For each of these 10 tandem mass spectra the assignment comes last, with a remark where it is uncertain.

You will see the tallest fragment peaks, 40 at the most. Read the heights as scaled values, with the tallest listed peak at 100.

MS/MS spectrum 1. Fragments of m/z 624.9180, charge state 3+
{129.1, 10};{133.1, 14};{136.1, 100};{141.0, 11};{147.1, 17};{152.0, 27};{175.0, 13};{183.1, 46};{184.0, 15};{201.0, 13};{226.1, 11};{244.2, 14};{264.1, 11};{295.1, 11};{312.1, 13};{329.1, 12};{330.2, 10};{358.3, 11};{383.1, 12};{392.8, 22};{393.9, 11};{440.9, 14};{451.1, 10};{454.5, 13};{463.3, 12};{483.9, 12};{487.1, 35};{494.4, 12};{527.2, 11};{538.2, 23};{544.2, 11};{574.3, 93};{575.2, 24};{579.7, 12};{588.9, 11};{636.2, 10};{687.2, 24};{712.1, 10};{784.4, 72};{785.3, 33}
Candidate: SS[Phospho]SVGSS[Phospho]SSYPISSAGPR, probability 0.05; or SS[Phospho]SVGSSS[Phospho]SYPISSAGPR, probability 0.05; or SS[Phospho]SVGS[Phospho]SSSYPISSAGPR, probability 0.05; or SS[Phospho]SVGSSSS[Phospho]YPISSAGPR, probability 0.05
The peaks do not settle the modification site.
Fragment matches under the best match:
136.1: imm Y
574.3: y6
784.4: y8
487.1: y5
785.3: y8 iso1
575.2: y6 iso1
687.2: y7
392.8: y8^2+
440.9: b4
175.0: y1
312.1: y3-17
383.1: y4-17
329.1: y3

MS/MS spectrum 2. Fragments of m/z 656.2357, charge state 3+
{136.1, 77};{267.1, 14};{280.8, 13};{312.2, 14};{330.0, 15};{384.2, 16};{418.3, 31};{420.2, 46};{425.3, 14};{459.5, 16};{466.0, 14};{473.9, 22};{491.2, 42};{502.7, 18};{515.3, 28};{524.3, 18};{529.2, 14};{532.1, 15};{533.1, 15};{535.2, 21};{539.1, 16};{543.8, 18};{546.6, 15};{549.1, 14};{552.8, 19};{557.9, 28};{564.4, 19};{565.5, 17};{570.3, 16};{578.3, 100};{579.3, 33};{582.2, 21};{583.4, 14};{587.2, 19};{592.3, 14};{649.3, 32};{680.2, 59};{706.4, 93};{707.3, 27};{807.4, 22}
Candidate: S[Phospho]RTGS[Phospho]ESS[Phospho]QTGASATSGR, probability 0.25; or S[Phospho]RTGS[Phospho]ES[Phospho]SQTGASATSGR, probability 0.15; or SRT[Phospho]GS[Phospho]ESS[Phospho]QTGASATSGR, probability 0.10; or S[Phospho]RT[Phospho]GSESS[Phospho]QTGASATSGR, probability 0.10
The peaks do not settle the modification site.
Fragment matches under the best match:
578.3: y6
706.4: y8
680.2: b6-98
420.2: y4
491.2: y5
579.3: y6 iso1
649.3: y7
707.3: y8 iso1
807.4: y9
582.2: b10-98^2+
384.2: b4-98 or b7-98^2+

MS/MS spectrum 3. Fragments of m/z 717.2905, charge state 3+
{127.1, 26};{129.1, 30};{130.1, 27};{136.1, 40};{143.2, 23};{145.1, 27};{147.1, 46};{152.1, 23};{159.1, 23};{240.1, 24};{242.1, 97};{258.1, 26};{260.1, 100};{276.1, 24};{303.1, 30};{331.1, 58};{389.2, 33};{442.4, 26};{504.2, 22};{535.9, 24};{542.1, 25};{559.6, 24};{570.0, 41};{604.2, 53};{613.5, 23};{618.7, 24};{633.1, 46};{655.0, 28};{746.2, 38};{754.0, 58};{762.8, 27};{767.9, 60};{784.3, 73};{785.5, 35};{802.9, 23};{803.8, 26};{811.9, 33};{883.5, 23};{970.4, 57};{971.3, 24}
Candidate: GSDAVS[Phospho]ETSS[Phospho]VSHIEDLEK, probability 0.55; or GSDAVSET[Phospho]SS[Phospho]VSHIEDLEK, probability 0.20; or GSDAVS[Phospho]ETS[Phospho]SVSHIEDLEK, probability 0.10; or GSDAVSETS[Phospho]S[Phospho]VSHIEDLEK, probability 0.05
The peaks do not settle the modification site.
Fragment matches under the best match:
260.1: b3
242.1: b3-18
331.1: b4
970.4: y8
147.1: y1
633.1: y5
746.2: y6
811.9: y14-98^2+
389.2: y3
129.1: y1-18
145.1: b2
258.1: y2-18
127.1: b2-18
442.4: y7^2+
618.7: y10^2+
971.3: y8 iso1
276.1: y2
883.5: y7
613.5: y11-98^2+
504.2: y4

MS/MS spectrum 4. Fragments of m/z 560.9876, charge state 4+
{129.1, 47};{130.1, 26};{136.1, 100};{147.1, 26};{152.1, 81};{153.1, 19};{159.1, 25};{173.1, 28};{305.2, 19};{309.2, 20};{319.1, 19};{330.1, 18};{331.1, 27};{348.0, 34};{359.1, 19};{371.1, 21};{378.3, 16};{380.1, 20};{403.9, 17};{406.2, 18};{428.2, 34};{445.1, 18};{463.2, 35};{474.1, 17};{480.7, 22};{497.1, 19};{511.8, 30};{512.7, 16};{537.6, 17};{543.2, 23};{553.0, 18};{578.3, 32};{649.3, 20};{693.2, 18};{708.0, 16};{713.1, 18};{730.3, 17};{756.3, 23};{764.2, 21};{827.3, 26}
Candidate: not identified

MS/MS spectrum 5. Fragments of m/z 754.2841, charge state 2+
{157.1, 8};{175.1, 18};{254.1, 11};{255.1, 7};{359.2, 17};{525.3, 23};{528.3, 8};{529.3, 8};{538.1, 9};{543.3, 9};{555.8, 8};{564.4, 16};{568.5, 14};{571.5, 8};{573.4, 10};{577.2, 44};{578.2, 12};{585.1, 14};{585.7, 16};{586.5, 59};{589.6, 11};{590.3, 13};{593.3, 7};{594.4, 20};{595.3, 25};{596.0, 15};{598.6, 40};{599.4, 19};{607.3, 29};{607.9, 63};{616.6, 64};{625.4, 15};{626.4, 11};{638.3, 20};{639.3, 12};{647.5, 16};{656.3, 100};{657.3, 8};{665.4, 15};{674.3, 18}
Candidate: unknown

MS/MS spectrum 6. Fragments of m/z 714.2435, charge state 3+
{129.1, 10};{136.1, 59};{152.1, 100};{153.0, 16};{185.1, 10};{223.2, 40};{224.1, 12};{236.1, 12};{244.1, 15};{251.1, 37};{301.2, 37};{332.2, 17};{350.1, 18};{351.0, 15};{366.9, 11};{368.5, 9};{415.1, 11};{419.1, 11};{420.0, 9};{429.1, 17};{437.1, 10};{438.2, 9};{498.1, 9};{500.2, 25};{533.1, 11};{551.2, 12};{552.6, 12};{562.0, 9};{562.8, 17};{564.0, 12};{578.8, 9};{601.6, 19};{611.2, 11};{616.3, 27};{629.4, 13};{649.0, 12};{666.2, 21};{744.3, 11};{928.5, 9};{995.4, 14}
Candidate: HIVSNDS[Phospho]S[Phospho]DS[Phospho]DDEAQGPK, probability 0.95
Fragment matches:
223.2: a2
301.2: y3
251.1: b2
500.2: y5
666.2: b6
350.1: b3
332.2: b3-18
429.1: y4
244.1: y2
551.2: b5
533.1: b5-18
611.2: y6-18
419.1: b4-18
744.3: y7
437.1: b4
129.1: y1-18

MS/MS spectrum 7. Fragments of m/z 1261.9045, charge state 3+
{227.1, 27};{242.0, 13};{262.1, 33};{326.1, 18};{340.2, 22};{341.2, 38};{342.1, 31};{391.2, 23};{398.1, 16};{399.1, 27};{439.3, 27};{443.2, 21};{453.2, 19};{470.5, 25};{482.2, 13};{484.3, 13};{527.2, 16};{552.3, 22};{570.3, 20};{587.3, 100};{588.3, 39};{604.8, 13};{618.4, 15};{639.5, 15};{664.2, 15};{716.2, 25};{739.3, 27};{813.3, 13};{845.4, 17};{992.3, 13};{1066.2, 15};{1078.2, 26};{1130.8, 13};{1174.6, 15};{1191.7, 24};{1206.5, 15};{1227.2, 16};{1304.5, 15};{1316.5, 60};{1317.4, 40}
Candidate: none found

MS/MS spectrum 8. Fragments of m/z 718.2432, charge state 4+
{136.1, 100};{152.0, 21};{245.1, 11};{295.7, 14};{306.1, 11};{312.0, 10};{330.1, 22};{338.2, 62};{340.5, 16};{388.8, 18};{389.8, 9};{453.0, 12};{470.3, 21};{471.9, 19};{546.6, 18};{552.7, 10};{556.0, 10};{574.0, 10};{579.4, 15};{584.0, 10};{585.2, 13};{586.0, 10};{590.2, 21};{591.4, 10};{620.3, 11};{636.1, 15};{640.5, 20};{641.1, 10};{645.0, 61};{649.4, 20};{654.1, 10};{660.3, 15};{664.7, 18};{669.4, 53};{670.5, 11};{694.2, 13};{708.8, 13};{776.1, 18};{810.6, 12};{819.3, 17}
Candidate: RNS[Phospho]DRS[Phospho]EDGYHS[Phospho]DGDYGEHDYR, probability 0.45; or RNS[Phospho]DRSEDGY[Phospho]HS[Phospho]DGDYGEHDYR, probability 0.25; or RNSDRS[Phospho]EDGY[Phospho]HS[Phospho]DGDYGEHDYR, probability 0.15; or RNS[Phospho]DRS[Phospho]EDGY[Phospho]HSDGDYGEHDYR, probability 0.05
The peaks do not settle the modification site.
Fragment matches under the best match:
136.1: imm Y
338.2: y2
470.3: y7^2+
590.2: y4
776.1: y6
388.8: y6^2+
295.7: y4^2+
453.0: y3
306.1: b5-98^2+
591.4: y4 iso1

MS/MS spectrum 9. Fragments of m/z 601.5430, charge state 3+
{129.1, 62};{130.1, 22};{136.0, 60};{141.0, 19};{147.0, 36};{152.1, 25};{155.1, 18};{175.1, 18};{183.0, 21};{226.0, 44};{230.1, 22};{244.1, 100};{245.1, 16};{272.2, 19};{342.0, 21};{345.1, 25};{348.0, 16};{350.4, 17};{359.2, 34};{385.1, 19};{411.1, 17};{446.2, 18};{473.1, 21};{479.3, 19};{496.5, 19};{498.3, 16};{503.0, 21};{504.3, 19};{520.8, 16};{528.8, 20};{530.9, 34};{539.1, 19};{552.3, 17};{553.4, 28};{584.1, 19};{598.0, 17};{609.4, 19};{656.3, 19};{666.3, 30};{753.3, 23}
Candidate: GADNDGS[Phospho]GS[Phospho]ESGYTTPK, probability 0.70; or GADNDGSGS[Phospho]ES[Phospho]GYTTPK, probability 0.15; or GADNDGS[Phospho]GSES[Phospho]GYTTPK, probability 0.15
The peaks do not settle the modification site.
Fragment matches under the best match:
244.1: y2
129.1: b2
136.0: imm Y
226.0: b3-18 or y2-18
147.0: y1
666.3: y6
345.1: y3
753.3: y7
473.1: b5
609.4: y5
446.2: y4

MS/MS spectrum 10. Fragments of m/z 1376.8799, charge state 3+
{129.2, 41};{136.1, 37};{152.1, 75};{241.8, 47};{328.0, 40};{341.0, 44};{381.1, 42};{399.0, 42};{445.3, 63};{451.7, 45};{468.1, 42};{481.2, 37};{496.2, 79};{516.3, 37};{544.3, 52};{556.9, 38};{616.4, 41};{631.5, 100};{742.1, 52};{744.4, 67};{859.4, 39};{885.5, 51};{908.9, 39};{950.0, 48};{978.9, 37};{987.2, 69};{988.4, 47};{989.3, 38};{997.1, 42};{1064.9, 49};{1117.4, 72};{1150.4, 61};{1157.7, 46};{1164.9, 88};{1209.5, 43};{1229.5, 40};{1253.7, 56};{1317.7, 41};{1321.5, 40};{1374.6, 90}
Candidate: unassigned

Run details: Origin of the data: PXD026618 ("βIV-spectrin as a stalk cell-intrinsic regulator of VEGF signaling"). Organism: Mus musculus. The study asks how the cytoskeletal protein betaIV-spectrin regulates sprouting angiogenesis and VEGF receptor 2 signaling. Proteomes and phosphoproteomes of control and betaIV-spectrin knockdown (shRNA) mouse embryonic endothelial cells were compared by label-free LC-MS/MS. Instrument used: Orbitrap Fusion Lumos. MS2 resolution: low (0.5 m/z tolerance).